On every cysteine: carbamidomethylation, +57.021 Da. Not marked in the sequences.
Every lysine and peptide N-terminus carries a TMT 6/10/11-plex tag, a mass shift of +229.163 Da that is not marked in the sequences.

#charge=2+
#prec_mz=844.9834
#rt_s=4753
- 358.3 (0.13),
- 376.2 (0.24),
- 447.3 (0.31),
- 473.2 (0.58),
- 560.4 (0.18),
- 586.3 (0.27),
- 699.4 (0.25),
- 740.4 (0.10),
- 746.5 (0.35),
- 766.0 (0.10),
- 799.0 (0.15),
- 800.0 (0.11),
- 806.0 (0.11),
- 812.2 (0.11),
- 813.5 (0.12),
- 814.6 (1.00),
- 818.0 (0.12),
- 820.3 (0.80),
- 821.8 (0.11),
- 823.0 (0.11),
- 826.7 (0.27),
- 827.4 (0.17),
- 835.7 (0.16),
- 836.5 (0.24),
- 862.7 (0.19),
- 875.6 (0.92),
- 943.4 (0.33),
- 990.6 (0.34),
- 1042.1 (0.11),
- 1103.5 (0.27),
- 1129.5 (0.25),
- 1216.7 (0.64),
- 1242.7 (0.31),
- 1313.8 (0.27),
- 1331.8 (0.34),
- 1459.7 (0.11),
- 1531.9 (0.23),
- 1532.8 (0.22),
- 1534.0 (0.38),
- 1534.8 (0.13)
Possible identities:
#1 QDLIDEWIAK, 0.99
Modified residues: only the fixed ones | Elemental formula: C72[13C]8H127N15[15N]2O22 | Calculated monoisotopic mass: 1687.9551 Da | Cleavages seen: 9 of 9 | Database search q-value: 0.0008 | Taxon: Mus musculus | Stretches of unproven order: none
Matched peaks: 814.6 is b(5); 875.6 is y(5); 1216.7 is y(8); 473.2 is b(2); 746.5 is y(4); 1331.8 is y(9); 990.6 is y(6); 943.4 is b(6); 447.3 is y(2); 1242.7 is b(8); 1313.8 is b(9); 586.3 is b(3); 1103.5 is y(7); 1129.5 is b(7); 699.4 is b(4); 376.2 is y(1); 560.4 is y(3); 358.3 is b(1)

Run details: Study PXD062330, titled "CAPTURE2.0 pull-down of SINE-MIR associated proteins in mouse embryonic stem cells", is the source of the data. The origin of the sample is Mus musculus. Recorded for this sample: strain: embryonic stem cells; material: cells; extract: CAPTURE2.0 biotin pull-down (biotinylated dCas9 with MIR-targeting sgRNAs). The proteins were cleaved with trypsin. Which instrument and fragmentation? Orbitrap Eclipse and CID. Fragment masses are of low resolution, good to about 0.5 m/z.